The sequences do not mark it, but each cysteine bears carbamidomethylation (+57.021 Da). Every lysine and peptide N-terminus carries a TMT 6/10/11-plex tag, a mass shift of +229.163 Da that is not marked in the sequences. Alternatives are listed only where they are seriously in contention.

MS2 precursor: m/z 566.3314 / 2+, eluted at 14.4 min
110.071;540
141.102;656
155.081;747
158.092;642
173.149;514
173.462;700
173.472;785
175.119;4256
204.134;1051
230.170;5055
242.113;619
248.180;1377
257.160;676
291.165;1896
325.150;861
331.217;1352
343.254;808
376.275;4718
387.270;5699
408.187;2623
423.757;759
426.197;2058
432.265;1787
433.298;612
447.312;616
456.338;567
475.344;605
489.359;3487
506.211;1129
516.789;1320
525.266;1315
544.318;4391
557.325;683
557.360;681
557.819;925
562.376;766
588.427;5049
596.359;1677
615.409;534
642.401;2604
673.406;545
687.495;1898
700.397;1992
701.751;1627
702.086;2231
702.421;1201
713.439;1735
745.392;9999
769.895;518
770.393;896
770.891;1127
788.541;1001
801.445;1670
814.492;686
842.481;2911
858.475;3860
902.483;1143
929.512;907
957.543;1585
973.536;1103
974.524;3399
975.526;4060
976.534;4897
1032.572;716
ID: TTPTDLVR
Estimated probability: 0.95
Competing matches: none close
Molecular formula: C46[13C]4H87N12[15N]O16 | Error: -1.4 ppm | Bonds covered: 5 of 7 | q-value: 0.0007 | Source protein: Mitochondrial division protein 1 (CTHT_0034530, G0S6D5) | Residues: 198-205 | Protein's organism: Chaetomium thermophilum | Residues whose order the peaks leave open: P3-D5
Annotation:
158.092,y1-NH3
175.119,y1
230.170,tag ion
257.160,y2-NH3
331.217,b1
387.270,y3
432.265,b2
557.325,precursor-H2O++
557.819,precursor-NH3++
700.397,y6
745.392,b5
801.445,y7
858.475,b6
957.543,b7

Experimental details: Source organism: Thermochaetoides thermophila. Sample conditions: strain: CGMCC 3.17990; material: mycelium; medium: CCM medium; time: 3 days growth; temperature: 30, 50 and 55 °C mixed in one TMT set; fraction: 3. The proteins underwent trypsin digestion. MS instrument: Q Exactive Plus | fragmentation: HCD.